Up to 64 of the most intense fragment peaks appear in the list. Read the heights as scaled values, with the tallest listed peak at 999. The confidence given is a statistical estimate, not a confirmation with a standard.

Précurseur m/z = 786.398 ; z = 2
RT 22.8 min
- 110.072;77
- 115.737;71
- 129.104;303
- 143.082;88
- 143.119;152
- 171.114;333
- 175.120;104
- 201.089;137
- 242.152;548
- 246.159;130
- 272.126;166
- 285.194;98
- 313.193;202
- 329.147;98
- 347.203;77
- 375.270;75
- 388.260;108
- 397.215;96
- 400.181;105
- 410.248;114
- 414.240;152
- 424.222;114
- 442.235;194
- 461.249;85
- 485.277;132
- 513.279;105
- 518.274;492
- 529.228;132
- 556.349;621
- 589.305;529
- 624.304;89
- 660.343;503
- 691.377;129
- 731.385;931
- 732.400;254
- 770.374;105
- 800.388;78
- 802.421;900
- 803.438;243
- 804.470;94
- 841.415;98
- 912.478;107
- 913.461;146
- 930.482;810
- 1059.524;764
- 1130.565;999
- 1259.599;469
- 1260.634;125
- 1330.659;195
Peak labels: {"175.120": "y1 +R", "246.159": "y2 +A", "347.203": "y3 +T", "461.249": "y4 +N", "518.274": "y5 +G", "589.305": "y6 +A", "660.343": "y7 +A", "731.385": "y8 +A", "802.421": "y9 +A", "930.482": "y10 +Q", "1059.524": "y11 +E", "1130.565": "y12 +A", "1259.599": "y13 +E", "1330.659": "y14 +A", "171.114": "b2 +GL", "242.152": "b3 +A", "313.193": "b4 +A", "442.235": "b5 +E", "513.279": "b6 +A", "770.374": "b8 +EQ", "841.415": "b9 +A", "912.478": "y10-H2O", "913.461": "y10-NH3", "424.222": "b5-H2O", "624.304": "b7-H2O", "143.119": "a2", "285.194": "a4", "414.240": "a5", "485.277": "a6", "143.082": "internal AA", "201.089": "internal AE", "272.126": "internal AAE", "329.147": "internal AEQ"}
Candidate sequences:
#1 GLAAEAEQAAAAGNTAR	99%
PTMs: none
Elemental formula: C63H106N22O25
Theoretical neutral mass: 1570.7699 Da
Cleavages seen: 15 of 16
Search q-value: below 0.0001
Protein: Sensory/regulatory protein RpfC (C3Y92_04530, A0A4P6HJ01)
Observed mass: 1570.781 Da
Residues the ladder does not order: G1-L2

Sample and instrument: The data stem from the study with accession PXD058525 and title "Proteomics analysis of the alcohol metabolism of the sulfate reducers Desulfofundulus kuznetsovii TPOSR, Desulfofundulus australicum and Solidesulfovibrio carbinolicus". Sample conditions: material: cells; genotype: wild type; treatment: electron donor: ethanol; dose: 20 mM; medium: sulfate basal medium with cobalt and vitamin B12; time: mid-exponential phase. For digestion, trypsin was used. Acquisition details: instrument Orbitrap Exploris 480, fragmentation HCD.